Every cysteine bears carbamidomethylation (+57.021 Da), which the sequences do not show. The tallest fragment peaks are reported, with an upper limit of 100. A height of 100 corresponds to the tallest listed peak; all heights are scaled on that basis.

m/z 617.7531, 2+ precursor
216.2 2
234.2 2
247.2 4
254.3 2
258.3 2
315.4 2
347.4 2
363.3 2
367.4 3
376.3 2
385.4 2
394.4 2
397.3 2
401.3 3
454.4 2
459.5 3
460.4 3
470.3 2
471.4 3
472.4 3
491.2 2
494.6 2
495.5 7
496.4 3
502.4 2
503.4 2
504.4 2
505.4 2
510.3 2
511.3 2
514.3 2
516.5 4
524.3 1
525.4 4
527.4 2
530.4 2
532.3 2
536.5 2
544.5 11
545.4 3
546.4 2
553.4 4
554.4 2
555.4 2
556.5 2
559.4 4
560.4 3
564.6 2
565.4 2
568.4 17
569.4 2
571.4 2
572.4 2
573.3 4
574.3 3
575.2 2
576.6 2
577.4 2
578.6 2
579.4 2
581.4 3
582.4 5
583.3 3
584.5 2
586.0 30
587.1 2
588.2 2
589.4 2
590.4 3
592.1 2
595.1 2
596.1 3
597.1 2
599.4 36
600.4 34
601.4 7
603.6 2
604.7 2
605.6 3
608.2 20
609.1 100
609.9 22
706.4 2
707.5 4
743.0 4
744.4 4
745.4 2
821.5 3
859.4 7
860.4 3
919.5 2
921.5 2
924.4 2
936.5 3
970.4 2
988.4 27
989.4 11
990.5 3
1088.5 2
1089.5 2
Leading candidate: VM[Oxidation]EDSM[Oxidation]YAEK
How sure: 0.99
Molecular formula: C50H79N11O21S2
Intensity explained: 34%
Stretches of unproven order: S5-M6, A8-E9
Annotated peaks:
247.2 b2
347.4 y3
510.3 y4
568.4 y9++
609.1 precursor-H2O++
744.4 y6
745.4 y6 isotope
859.4 y7
988.4 y8
989.4 y8 isotope
1088.5 b9

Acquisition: The biological material was derived from Magallana gigas. The sample: material: gill mitochondria; extract: phosphoprotein-enriched mitochondrial proteins. Peptides were generated by digestion with trypsin. Ions fragmented via CID. MS2 resolution: low (0.5 m/z tolerance).